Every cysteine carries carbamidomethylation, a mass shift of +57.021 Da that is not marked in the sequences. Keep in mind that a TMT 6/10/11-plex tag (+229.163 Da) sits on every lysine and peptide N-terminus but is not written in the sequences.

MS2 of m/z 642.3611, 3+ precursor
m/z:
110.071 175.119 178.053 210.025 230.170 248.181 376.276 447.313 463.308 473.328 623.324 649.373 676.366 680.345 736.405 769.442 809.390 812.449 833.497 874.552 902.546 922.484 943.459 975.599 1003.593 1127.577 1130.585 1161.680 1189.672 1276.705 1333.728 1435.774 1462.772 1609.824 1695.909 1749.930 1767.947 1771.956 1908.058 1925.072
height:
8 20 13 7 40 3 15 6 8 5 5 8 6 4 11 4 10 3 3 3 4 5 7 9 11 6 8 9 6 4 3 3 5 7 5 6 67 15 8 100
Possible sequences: {"GGKNSTWSGESK": "very strong, 99%"}
Formula: C75[13C]12H140N19[15N]3O26
Bond coverage: 7 of 11
Order not fixed by the main ion series: G1-S5
Assignments:
| m/z | ion |
|---|---|
| 1925.072 | precursor |
| 230.170 | whole tag |
| 376.276 | y(1) |
| 1003.593 | b(6) |
| 736.405 | y(5) |
| 975.599 | a(6) |
| 1161.680 | a(7) |
| 649.373 | y(4) |
| 463.308 | y(2) |
| 1189.672 | b(7) |
| 922.484 | y(6) |
| 1462.772 | b(10) |
| 902.546 | b(5) |
| 1276.705 | b(8) |
| 1333.728 | b(9) |
| 874.552 | a(5) |

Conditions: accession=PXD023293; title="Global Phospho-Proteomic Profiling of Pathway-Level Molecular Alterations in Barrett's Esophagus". The analysed material came from Homo sapiens. The sample: material: esophageal biopsy; multiplexed: Barrett's esophagus, paired adjacent normal and non-Barrett's control biopsies. Proteins were cut into peptides with trypsin. Tandem mass spectra were obtained on Q Exactive HF-X. Multiply charged fragments may be listed at their singly charged m/z, since the data were charge-deconvoluted.